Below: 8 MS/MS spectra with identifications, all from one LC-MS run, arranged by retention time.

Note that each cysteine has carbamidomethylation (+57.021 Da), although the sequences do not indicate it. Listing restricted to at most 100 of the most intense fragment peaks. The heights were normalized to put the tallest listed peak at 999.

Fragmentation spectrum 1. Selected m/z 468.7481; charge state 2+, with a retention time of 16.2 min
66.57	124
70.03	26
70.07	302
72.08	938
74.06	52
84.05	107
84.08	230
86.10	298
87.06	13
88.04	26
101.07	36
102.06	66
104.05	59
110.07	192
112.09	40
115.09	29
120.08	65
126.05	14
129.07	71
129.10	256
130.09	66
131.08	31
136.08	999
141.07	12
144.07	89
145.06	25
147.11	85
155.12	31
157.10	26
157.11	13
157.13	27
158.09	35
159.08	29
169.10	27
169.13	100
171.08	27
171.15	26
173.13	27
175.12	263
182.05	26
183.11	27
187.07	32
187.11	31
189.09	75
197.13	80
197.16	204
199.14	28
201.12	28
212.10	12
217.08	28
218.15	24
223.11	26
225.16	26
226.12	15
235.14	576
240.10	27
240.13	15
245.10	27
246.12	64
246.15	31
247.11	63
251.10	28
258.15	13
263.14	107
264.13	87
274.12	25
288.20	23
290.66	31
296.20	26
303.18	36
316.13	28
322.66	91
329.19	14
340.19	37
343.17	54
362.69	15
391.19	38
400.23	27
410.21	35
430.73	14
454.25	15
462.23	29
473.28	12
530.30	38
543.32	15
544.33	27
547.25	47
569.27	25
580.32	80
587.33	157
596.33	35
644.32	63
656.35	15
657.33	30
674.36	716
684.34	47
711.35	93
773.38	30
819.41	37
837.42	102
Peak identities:
y1 +R 175.12
y2 +A 246.15
y4 +NL 473.28
y5 +G 530.30
y6 +G 587.33
y7 +S 674.36
y8 +Y 837.42
b2 +VY 263.14
y1-H2O 157.11
y1-NH3 158.09
y7-H2O 656.35
y7-NH3 657.33
y8-H2O 819.41
y8-H2O 2+ 410.21
a2 235.14
internal SG 145.06
internal YS-CO 223.11
internal YS 251.10
V immonium 72.08
L/I immonium 86.10
N immonium 87.06
R-NH3 immonium 112.09
Y immonium 136.08
Suggested sequence: VYSGGNLAR
Reliability: 99%
Mods: none
Precursor mass error: -0.9 ppm
Bond coverage: 7 of 8
Residues whose order the peaks leave open: N6-L7

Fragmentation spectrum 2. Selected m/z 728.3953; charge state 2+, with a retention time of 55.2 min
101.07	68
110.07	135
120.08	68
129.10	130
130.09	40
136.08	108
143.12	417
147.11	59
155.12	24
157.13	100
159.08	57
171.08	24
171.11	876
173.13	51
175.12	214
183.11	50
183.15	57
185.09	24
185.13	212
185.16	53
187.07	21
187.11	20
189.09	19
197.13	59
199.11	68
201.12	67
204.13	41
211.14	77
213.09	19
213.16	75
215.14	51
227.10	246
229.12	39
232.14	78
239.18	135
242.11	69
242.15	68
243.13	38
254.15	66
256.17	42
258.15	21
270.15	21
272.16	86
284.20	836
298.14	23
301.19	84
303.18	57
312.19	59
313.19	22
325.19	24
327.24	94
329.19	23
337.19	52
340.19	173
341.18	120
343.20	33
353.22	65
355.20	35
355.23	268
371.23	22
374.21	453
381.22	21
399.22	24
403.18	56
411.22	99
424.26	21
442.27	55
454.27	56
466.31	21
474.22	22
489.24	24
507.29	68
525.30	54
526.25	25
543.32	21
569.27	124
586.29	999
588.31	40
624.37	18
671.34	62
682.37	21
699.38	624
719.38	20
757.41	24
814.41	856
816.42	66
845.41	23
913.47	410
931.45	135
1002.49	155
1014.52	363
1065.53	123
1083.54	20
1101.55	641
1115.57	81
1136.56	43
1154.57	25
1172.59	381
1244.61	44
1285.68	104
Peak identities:
y1 +R 175.12
y2 +G 232.14
y3 +A 303.18
y4 +A 374.21
y5 +D 489.24
y6 +P 586.29
y7 +I 699.38
y8 +D 814.41
y9 +V 913.47
y10 +T 1014.52
y11 +S 1101.55
y12 +A 1172.59
y13 +L 1285.68
b2 +AV 171.11
b3 +L 284.20
b4 +A 355.23
b5 +S 442.27
b6 +T 543.32
b8 +VD 757.41
y7-H2O 2+ 341.18
y11-H2O 1083.54
b5-H2O 424.26
b6-H2O 525.30
b7-H2O 624.37
a2 143.12
a4 327.24
internal LA-CO 157.13
internal AS 159.08
internal ST-H2O 171.08
internal TV-CO 173.13
internal TV-H2O 183.11
internal IP-CO 183.15
internal PD-CO 185.09
internal LA 185.13
internal VL-CO 185.16
internal DA 187.07
internal ST 189.09
internal TV 201.12
internal IP 211.14
internal PD 213.09
internal VL 213.16
internal DI 229.12
internal LAS-H2O 254.15
internal LAS 272.16
internal VLAS 371.23
internal STVD 403.18
Suggested sequence: AVLASTVDIPDAAGR
Reliability: 99%
Mods: none
Precursor mass error: +2.2 ppm
Bond coverage: 13 of 14
Residues whose order the peaks leave open: A1-V2

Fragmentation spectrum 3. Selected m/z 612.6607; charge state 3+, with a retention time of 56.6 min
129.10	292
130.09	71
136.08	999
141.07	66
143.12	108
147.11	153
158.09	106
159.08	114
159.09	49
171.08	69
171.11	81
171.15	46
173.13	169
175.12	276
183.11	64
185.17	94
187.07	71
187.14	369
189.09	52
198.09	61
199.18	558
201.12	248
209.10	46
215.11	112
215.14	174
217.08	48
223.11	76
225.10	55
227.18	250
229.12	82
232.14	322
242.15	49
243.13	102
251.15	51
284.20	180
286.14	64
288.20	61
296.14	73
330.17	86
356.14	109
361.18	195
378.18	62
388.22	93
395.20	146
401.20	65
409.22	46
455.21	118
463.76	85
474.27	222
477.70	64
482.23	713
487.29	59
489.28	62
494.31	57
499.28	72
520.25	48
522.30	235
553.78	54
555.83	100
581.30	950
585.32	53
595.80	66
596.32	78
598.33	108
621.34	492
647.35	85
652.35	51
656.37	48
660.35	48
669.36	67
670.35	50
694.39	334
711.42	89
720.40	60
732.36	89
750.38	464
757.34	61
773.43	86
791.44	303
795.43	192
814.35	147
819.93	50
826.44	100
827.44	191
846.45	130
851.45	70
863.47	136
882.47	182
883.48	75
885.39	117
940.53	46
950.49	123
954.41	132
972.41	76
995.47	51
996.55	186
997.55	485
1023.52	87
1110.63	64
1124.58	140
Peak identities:
y1 +R 175.12
y2 +G 232.14
y3 +Y 395.20
y4 +S 482.23
y5 +V 581.30
y6 +L 694.39
y7 +T 795.43
y8 +S 882.47
b2 +LL 227.18
b5 +SHA 522.30
b7 +PT 720.40
b8 +A 791.44
y1-NH3 158.09
y2-NH3 215.11
y3-NH3 378.18
b8-H2O 773.43
b10-H2O 1023.52
b11-H2O 1124.58
a2 199.18
a5 494.31
internal ST-H2O 171.08
internal LS-CO 173.13
internal LS-H2O 183.11
internal TL-CO 187.14
internal ST 189.09
internal LS 201.12
internal HA 209.10
internal TL 215.14
internal SH 225.10
internal SHA 296.14
internal LSHA 409.22
Y immonium 136.08
Suggested sequence: LLSHAPTAYSTLVSYGR
Reliability: 99%
Mods: none
Precursor mass error: +1.4 ppm
Bond coverage: 12 of 16
Residues whose order the peaks leave open: S3-A5, P6-T7
Probable co-eluting peptide: MSHVSTGGGASLEFLEGR [z=3] - b3 356.14, y3 361.18, b4 455.21, y4 474.27, y5 621.34, y6 750.38, b9 814.35, y7 863.47, b10 885.39, b11 972.41

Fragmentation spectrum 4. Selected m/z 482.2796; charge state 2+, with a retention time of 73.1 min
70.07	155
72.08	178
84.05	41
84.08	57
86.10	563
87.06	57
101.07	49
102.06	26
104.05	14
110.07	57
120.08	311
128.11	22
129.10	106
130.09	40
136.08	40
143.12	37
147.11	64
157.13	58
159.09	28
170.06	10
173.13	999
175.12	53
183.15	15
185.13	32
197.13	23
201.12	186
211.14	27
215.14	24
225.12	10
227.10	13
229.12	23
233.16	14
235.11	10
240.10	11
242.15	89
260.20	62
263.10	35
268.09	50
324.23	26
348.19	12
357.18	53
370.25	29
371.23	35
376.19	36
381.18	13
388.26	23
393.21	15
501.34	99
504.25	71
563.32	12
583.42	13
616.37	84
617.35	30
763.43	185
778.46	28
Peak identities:
y1 +K 147.11
y2 +I 260.20
y3 +Q 388.26
y4 +I 501.34
y5 +D 616.37
y6 +F 763.43
b2 +SL 201.12
b3 +F 348.19
y1-H2O 129.10
y1-NH3 130.09
y3-H2O 370.25
y3-NH3 371.23
a2 173.13
internal DI 229.12
internal FD-CO 235.11
internal IQ 242.15
internal FD 263.10
internal DIQ 357.18
internal LFD 376.19
internal FDIQ 504.25
Q-NH3 immonium 84.05
K-NH3 immonium 84.08
L/I immonium 86.10
Q immonium 101.07
F immonium 120.08
Suggested sequence: SLFDIQIK
Reliability: 99%
Mods: none
Precursor mass error: +1.0 ppm
Bond coverage: 6 of 7
Residues whose order the peaks leave open: S1-L2

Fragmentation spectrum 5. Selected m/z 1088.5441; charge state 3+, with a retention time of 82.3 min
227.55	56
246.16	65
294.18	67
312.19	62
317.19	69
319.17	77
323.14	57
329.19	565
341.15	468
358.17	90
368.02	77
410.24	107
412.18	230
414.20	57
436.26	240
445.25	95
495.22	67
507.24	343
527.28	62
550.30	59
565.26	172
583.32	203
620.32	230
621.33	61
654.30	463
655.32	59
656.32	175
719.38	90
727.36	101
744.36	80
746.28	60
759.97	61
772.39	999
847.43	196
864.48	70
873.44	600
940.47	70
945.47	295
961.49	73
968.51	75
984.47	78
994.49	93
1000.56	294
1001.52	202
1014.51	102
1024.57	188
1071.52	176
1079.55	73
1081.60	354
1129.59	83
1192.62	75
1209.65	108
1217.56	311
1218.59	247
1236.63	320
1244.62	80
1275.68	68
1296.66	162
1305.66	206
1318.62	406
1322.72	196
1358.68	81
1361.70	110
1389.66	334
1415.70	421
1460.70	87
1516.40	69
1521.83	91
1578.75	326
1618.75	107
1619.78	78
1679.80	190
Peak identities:
y2 +AR 246.16
y3 +A 317.19
y4 +Q 445.25
y7 +PTE 772.39
y8 +T 873.44
y9 +Q 1001.52
y11 +ES 1217.56
y12 +T 1318.62
y13 +A 1389.66
y14 +A 1460.70
y16 +GT 1618.75
y20 2+ 1014.51
y25 2+ 1305.66
b7 654.30
b10 +PPL 961.49
b12 +QF 1236.63
y9-NH3 984.47
y10-NH3 1071.52
y25-H2O 2+ 1296.66
b6-H2O 565.26
a3 312.19
internal PAGD 341.15
internal AQGT 358.17
internal PLAQ 410.24
internal PAGDA 412.18
internal SQTP 414.20
internal PPLQ 436.26
internal PPLQF 583.32
Suggested sequence: ELPAGDAPPLQFPLAQGTAATESQTPTEQAAR
Reliability: 90%
Mods: none
Precursor mass error: -0.0 ppm
Bond coverage: 14 of 31
Residues whose order the peaks leave open: E1-A7, P8-L10, Q11-F12, P13-Q16, G17-T18, E22-S23, P26-E28, A31-R32

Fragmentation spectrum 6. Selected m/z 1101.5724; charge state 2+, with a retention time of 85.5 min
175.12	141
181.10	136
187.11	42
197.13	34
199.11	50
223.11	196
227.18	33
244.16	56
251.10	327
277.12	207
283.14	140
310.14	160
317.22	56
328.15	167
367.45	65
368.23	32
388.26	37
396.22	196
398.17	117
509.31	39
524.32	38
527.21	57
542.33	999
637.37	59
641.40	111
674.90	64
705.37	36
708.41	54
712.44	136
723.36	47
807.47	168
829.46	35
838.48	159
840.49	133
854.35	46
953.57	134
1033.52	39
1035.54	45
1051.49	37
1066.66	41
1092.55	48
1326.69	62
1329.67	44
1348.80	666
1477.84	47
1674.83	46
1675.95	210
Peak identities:
y3 +GLK 317.22
y4 +A 388.26
y6 +PG 542.33
y7 +V 641.40
y8 +A 712.44
y9 +Q 840.49
y10 +I 953.57
y11 +L 1066.66
y14 +PGQ 1348.80
y14 2+ 674.90
y15 +E 1477.84
y17 +PT 1675.95
y17 2+ 838.48
b2 +SY 251.10
b3 +F 398.17
b4 +E 527.21
b7 +PTE 854.35
a2 223.11
internal PT-H2O 181.10
internal VP 197.13
internal PT 199.11
internal LI 227.18
internal FE 277.12
internal PGQ 283.14
internal EPT-H2O 310.14
internal EPT 328.15
internal PGQL 396.22
internal PGQLI 509.31
internal PGQLIQ 637.37
Suggested sequence: SYFEPTEPGQLIQAVPGAGLK
Reliability: 99%
Mods: none
Precursor mass error: -3.0 ppm
Bond coverage: 13 of 20
Residues whose order the peaks leave open: S1-Y2, P5-T6, P8-Q10, P16-G17, G19-K21

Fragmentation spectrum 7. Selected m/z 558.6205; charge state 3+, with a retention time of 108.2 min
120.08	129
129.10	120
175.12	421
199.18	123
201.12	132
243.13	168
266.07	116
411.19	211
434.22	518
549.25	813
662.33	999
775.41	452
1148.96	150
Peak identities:
y1 +R 175.12
y3 +CV 434.22
y4 +D 549.25
y5 +L 662.33
y6 +L 775.41
b4-H2O 411.19
internal LE 243.13
Suggested sequence: EADILEEVLLDCVR
Reliability: 90%
Mods: only the fixed ones
Precursor mass error: +3.3 ppm
Bond coverage: 5 of 13
Residues whose order the peaks leave open: E1-V8, C12-V13

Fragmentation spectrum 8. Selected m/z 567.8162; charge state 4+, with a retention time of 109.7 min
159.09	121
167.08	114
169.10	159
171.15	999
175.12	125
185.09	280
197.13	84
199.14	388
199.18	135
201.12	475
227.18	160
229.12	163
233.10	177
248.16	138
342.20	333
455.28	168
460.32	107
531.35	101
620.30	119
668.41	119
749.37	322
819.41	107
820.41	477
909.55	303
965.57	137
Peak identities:
y2 +TK 248.16
y4 +VL 460.32
y5 +A 531.35
y6 +H 668.41
y9 +GAL 909.55
y9 2+ 455.28
b2 +VV 199.14
a2 171.15
internal VE-CO 201.12
internal VE 229.12
W immonium 159.09
Suggested sequence: VVEMAETAKTWLGALHAVLTK
Reliability: 90%
Mods: none
Precursor mass error: +0.4 ppm
Bond coverage: 6 of 20
Residues whose order the peaks leave open: E3-L12, G13-L15, V18-L19, T20-K21

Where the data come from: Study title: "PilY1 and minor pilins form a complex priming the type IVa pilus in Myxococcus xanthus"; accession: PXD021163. The sample originates from Myxococcus xanthus DK 1622. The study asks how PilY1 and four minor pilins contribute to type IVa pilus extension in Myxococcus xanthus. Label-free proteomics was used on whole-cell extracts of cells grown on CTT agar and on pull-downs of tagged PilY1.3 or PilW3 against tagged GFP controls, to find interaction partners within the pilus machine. Recorded for this sample: strain: DK1622 derivative. Enzyme used for proteolysis: trypsin. The mass spectrometer used for acquisition was Q Exactive.